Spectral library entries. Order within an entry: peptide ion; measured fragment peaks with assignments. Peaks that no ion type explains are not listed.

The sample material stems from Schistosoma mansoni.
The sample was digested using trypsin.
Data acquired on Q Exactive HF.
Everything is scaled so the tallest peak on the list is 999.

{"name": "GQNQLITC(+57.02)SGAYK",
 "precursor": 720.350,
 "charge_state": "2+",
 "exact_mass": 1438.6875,
 "mass": [129.102, 136.075, 147.113, 169.060, 186.087, 243.109, 283.104, 310.175, 356.192, 411.160, 525.266, 685.297, 786.343, 899.429, 1012.514],
 "RelativeIntensity": [99, 152, 209, 78, 253, 282, 103, 55, 60, 59, 190, 210, 999, 854, 399],
 "ion": ["y1-H2O", "imm. Y", "y1", "b2-NH3", "b2", "QN internal", "b3-NH3", "y2", "NQL internal", "b4-NH3", "y5", "y6", "y7", "y8", "y9"]}
How sure: secure, 99%

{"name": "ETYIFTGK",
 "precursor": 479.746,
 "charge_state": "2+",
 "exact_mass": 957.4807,
 "mass": [84.045, 84.081, 86.097, 102.055, 120.081, 129.102, 130.086, 136.075, 147.113, 186.123, 203.102, 204.134, 213.087, 249.159, 277.154, 305.181, 434.240, 452.249, 565.334, 728.398],
 "RelativeIntensity": [138, 102, 999, 86, 106, 215, 45, 502, 103, 51, 46, 238, 59, 91, 52, 237, 46, 461, 224, 117],
 "ion": ["imm. E-H2O", "imm. K-NH3", "imm. L/I", "a1", "imm. F", "y1-H2O", "y1-NH3", "imm. Y", "y1", "y2-H2O", "a2", "y2", "b2-H2O", "YI-CO internal", "YI internal", "y3", "y4-H2O", "y4", "y5", "y6"]}
How sure: secure, 99%

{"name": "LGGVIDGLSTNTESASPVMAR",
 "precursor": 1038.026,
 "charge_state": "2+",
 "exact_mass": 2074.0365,
 "mass": [175.119, 228.134, 299.208, 327.203, 573.315, 660.349, 818.419, 1162.549, 1263.589, 1350.628, 1520.732, 1635.770],
 "RelativeIntensity": [129, 127, 426, 120, 113, 172, 389, 478, 340, 999, 306, 256],
 "ion": ["y1", "b3", "a4", "b4", "y5", "y6", "y8", "y11", "y12", "y13", "y15", "y16"]}
How sure: secure, 99%

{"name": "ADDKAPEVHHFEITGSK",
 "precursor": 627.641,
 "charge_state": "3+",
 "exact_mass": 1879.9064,
 "mass": [130.085, 147.112, 159.076, 215.138, 227.103, 244.129, 291.166, 298.139, 392.214, 430.194, 483.220, 501.230, 528.268, 634.339, 690.850, 726.364, 747.361, 781.408, 918.465, 963.459, 1055.519, 1265.618],
 "RelativeIntensity": [312, 386, 110, 123, 300, 278, 277, 99, 301, 102, 130, 431, 123, 451, 330, 97, 96, 999, 976, 113, 179, 110],
 "ion": ["y1-NH3", "y1", "a2", "IT internal", "PE internal", "DK internal", "y3", "APE internal", "y4", "b4", "b5-H2O", "b5", "y9++", "y6", "y12++", "y13++", "PEVHHF internal", "y7", "y8", "b9", "y9", "y11-H2O"]}
How sure: secure, 99%

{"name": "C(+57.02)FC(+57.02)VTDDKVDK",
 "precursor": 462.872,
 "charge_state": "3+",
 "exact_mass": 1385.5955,
 "mass": [120.081, 129.102, 130.086, 133.043, 147.113, 232.111, 244.129, 260.106, 262.139, 280.111, 308.105, 361.208, 458.222, 468.137, 489.302, 604.331, 719.358, 802.394, 820.404, 919.475],
 "RelativeIntensity": [809, 999, 379, 752, 446, 582, 152, 136, 212, 896, 316, 245, 251, 386, 212, 173, 354, 317, 963, 136],
 "ion": ["imm. F", "y1-H2O", "y1-NH3", "a1", "y1", "C(+57.02)V-CO internal", "y2-H2O", "C(+57.02)V internal", "y2", "a2", "b2", "y3", "DDKV internal", "b3", "y4", "y5", "y6", "y7-H2O", "y7", "y8"]}
How sure: secure, 99%